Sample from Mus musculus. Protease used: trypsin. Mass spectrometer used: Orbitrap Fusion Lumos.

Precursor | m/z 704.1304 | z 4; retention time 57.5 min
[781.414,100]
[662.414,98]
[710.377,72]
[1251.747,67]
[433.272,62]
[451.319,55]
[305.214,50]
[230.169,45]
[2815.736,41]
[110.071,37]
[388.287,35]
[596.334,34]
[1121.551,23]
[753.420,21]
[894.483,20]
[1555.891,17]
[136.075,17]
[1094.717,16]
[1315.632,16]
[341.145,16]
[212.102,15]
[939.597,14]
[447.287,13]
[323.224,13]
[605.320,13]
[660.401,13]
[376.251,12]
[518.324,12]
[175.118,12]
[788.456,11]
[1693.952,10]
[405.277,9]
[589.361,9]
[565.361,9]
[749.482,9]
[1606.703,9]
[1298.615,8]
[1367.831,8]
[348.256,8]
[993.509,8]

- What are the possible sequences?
  (tmtpro)-QYNAPNEHGMC(cam)IK(tmtpro)PNK(tmtpro)
Match confidence: 0.99

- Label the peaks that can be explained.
  110.071 = imm(H), 136.075 = imm(Y), 212.102 = internal-PN, 305.214 = cleaved tag, 341.145 = internal-PNE, 405.277 = a1, 433.272 = b1, 451.319 = y1, 565.361 = y2, 596.334 = b2, 662.414 = y3, 710.377 = b3, 753.420 = a4, 781.414 = b4, 1094.717 = y4, 1121.551 = b7, 1298.615 = b9-NH3, 1315.632 = b9, 1367.831 = y6, 1555.891 = y8, 1606.703 = b11
Probable second peptide in the scan: (tmtpro)-AAAAAGAGLK(tmtpro)/2 at m/z 704.94, with 447.287 = b2, 518.324 = b3, 589.361 = b4, 660.401 = b5, 749.482 = y5, 788.456 = b7